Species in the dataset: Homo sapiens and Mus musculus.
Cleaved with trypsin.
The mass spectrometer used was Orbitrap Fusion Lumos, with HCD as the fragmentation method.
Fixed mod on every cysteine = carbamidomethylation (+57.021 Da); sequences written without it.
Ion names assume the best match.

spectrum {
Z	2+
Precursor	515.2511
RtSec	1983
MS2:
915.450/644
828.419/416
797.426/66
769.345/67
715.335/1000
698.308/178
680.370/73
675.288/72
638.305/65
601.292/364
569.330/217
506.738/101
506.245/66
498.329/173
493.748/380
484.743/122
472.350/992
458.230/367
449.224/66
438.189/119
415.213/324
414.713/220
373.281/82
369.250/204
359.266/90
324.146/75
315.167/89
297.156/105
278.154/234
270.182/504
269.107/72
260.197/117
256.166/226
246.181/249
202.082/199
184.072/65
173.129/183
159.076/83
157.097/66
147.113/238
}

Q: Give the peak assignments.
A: y1 at 147.113, y2 at 278.154, y3 at 415.213, y4 at 601.292, y5 at 715.335, y6 at 828.419, y6++ at 414.713, y7 at 915.450, y7++ at 458.230, b2 at 202.082, b3 at 315.167, y5-NH3 at 698.308, y7-H2O++ at 449.224, b2-H2O at 184.072, b3-H2O at 297.156, prec-H2O++ at 506.245, prec-NH3++ at 506.738, internal-HM at 269.107, internal-WH at 324.146, internal-NWH at 438.189

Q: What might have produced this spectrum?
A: [+43.0058]-ASLNWHMK (fairly high)

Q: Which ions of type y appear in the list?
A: y1, y2, y3, y4, y5, y6 and y7.